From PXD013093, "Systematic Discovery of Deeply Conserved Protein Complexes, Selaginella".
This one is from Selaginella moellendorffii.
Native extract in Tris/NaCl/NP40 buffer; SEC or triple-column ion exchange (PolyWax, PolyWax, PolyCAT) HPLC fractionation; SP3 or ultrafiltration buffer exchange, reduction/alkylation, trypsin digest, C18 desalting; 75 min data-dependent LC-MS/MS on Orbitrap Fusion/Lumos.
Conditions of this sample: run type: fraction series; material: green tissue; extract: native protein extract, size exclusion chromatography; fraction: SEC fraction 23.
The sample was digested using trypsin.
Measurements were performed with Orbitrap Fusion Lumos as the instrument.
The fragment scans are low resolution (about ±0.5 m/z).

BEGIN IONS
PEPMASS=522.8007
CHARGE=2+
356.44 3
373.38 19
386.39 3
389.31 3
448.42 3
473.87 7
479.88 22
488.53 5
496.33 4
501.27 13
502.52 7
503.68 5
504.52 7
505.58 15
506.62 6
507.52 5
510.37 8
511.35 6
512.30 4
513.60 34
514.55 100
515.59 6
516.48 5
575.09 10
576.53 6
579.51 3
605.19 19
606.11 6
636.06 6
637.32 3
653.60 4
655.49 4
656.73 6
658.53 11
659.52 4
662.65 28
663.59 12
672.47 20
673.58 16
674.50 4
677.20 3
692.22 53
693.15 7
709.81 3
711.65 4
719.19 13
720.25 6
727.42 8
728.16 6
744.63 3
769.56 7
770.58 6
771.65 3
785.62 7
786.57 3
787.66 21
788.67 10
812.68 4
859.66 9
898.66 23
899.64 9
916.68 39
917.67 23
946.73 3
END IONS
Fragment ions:
m/z 373.38: y(3)
m/z 488.53: y(4)
m/z 658.53: y(6)
m/z 787.66: y(7)
m/z 916.68: y(8)
m/z 672.47: b(6)
m/z 785.62: b(7)
m/z 898.66: b(8)
m/z 356.44: y(3)-NH3
m/z 769.56: y(7)-H2O
m/z 655.49: b(6)-NH3
m/z 513.60: prec-H2O^2+
m/z 659.52: y(6) iso1
m/z 786.57: b(7) iso1
m/z 788.67: y(7) iso1
m/z 917.67: y(8) iso1
Candidates, best first: {"KEEGIDLLK": "high"}
Modifications: none
Formula: C46H81N11O16
Calculated monoisotopic mass: 1043.5863 Da
Error: +0.5 ppm
Bond coverage: 7 of 8
Order not shown by the fragments: G4-I5